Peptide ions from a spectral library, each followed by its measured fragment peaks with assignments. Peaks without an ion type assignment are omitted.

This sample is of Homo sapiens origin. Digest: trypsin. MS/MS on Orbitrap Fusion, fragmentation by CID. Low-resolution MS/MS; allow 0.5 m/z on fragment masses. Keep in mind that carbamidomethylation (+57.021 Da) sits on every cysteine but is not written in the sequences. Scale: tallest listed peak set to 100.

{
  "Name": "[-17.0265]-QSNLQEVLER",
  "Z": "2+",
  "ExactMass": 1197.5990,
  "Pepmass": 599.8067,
  "peakList": [[304.07,17,"y2"],[313.07,32,"b3"],[417.29,73,"y3"],[418.28,27,"y3 M+1"],[426.09,39,"b4"],[516.23,39,"y4"],[590.60,42,"prec-18^2"],[645.31,100,"y5"],[665.28,15,"b6-18"],[683.28,34,"b6"],[756.37,21,"y6-17"],[773.40,99,"y6"],[886.53,42,"y7"]]
}
Posterior probability: 99%

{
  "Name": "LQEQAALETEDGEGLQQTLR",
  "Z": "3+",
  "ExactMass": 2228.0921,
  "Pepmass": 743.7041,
  "peakList": [[389.27,28,"y3"],[517.26,49,"y4"],[557.25,28,"b10^2"],[570.28,32,"b5"],[641.41,39,"b6"],[643.52,40,"b12^2"],[645.52,100,"y5"],[754.46,51,"b7"],[758.49,51,"y6"],[815.50,65,"y7"],[1001.63,35,"y9"],[1116.61,49,"y10"],[1117.53,34,"y10 M+1"]]
}
Posterior probability: 99%

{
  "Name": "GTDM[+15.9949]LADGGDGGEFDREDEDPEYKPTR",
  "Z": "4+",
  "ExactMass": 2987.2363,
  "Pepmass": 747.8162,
  "peakList": [[274.05,5,"b3"],[403.15,5,"b4-18"],[421.14,8,"b4"],[446.01,83,"y7^2"],[534.15,11,"b5"],[605.29,8,"b6"],[664.25,7,"y5"],[720.41,5,"b7"],[795.67,100,"y21^3"],[819.20,92,"y22^3"],[857.13,69,"y23^3"],[905.97,15,"y24^3"],[1020.78,20,"y17^2"]]
}
Posterior probability: 99%

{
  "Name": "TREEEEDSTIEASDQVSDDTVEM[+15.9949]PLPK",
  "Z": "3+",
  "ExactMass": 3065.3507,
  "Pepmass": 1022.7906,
  "peakList": [[244.06,55,"y2"],[357.36,18,"y3"],[454.40,49,"y4"],[601.53,20,"y5"],[660.61,27,"b11^2"],[695.92,38,"b12^2"],[730.26,61,"y6"],[738.27,31,"y13^2"],[739.36,32,"b13^2"],[797.03,17,"b14^2"],[829.45,31,"y7"],[830.47,18,"y7 M+1"],[860.82,30,"b15^2"],[874.86,38,"y16^2"],[889.47,43,"b7"],[890.46,30,"b7 M+1"],[910.56,77,"b16^2"],[930.68,18,"y8"],[976.48,23,"b8"],[1045.58,32,"y9"],[1077.60,28,"b9"],[1160.38,59,"y10 or b21-18^2"],[1190.61,81,"b10"],[1191.61,60,"b10 M+1"],[1247.72,100,"y11"],[1248.69,71,"y11 M+1"],[1319.69,29,"b11"],[1320.66,20,"b11 M+1"],[1346.69,25,"y12"],[1347.64,20,"y12 M+1"]]
}
Posterior probability: 99%

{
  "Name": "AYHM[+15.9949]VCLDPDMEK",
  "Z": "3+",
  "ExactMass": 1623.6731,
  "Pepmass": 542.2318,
  "peakList": [[407.27,8,"y3"],[522.38,20,"y4"],[536.55,46,"prec-18^3"],[618.26,25,"b5"],[619.31,100,"y5"],[620.29,43,"y5 M+1"],[734.32,35,"y6"],[735.38,16,"y6 M+1"],[778.39,18,"b6"],[847.42,21,"y7"],[848.41,12,"y7 M+1"],[1006.40,7,"b8"],[1007.35,8,"y8"]]
}
Posterior probability: 99%